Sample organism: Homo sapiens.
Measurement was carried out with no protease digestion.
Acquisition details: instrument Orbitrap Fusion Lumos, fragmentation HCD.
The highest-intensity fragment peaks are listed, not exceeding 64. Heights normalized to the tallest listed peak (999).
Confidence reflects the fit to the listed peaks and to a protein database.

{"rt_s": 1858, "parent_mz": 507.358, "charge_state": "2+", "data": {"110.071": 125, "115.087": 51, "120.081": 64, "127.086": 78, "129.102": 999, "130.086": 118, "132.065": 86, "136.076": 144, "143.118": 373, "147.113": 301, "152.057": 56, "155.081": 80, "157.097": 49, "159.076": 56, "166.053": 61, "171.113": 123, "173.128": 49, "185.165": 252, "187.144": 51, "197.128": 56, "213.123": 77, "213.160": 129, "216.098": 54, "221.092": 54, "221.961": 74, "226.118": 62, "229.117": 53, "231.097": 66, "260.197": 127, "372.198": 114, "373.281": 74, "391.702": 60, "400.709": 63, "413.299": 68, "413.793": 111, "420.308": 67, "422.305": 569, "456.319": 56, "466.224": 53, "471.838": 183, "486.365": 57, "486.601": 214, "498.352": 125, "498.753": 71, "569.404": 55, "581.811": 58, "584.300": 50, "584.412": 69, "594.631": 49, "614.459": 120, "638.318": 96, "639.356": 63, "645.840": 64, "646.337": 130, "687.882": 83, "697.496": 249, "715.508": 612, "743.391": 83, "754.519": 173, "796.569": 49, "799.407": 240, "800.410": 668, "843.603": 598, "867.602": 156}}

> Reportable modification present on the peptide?
No modification to report.

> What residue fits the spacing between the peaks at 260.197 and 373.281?
The gap is 113.084, which matches leucine or isoleucine (L/I), residue mass 113.084.

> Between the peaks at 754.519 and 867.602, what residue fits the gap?
The interval measures 113.083 and matches leucine or isoleucine (L/I), residue mass 113.084.

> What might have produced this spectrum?
AVKTKILIK
Conf.: almost certain

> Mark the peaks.
129.10: y1-H2O+, 130.09: y1-NH3+, 143.12: a2+, 147.11: y1+, 171.11: b2+, 260.20: y2+, 373.28: y3+, 413.30: y7-H2O++, 413.79: y7-NH3++, 422.31: y7++, 456.32: int. TKIL, 471.84: y8++, 486.37: y4+, 498.35: p-H2O++, 614.46: y5+, 697.50: y6-H2O+, 715.51: y6+, 754.52: b7+, 843.60: y7+, 867.60: b8+

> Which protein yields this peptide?
Histone-lysine N-methyltransferase 2A (KMT2A, Q03164), residues 955 to 963.